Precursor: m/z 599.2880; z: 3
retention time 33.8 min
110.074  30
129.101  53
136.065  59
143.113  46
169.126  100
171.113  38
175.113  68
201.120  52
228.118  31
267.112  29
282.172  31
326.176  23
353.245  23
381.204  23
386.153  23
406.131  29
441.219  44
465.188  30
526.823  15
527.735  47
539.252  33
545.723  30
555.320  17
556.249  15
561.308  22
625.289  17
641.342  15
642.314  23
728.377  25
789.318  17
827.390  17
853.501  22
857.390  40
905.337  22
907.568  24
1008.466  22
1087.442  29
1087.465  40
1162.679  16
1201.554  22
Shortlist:
#1 AVPVEVNDDESSLHER: fairly high, 90%
Modifications: none
Precursor error: +2.1 ppm
Explained intensity: 15%
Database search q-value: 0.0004
Source protein: Phosphoribosylglycinamide formyltransferase (purN, Q8NS22)
Stretches of unproven order: A1-V2, P3-N7, D8-E10, S12-L13, H14-R16
Fragment matches: Imm-H = 110.074, b2 = 171.113, y3 = 441.219, y5 = 641.342, y6 = 728.377, y9 = 1087.465

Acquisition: The sample originates from Corynebacterium glutamicum ATCC 13032. The study examines how the soil bacterium Corynebacterium glutamicum adjusts its proteome to iron limitation during growth in glucose minimal medium. Wild-type cells were grown with regular (36 µM) or low (1 µM) iron in biological triplicates, with technical replicates, and harvested in late exponential phase. They were analysed by shotgun nanoLC-MS/MS and SWATH-MS quantification. Cleaved with trypsin. The experiment used TripleTOF 6600 as its mass spectrometer.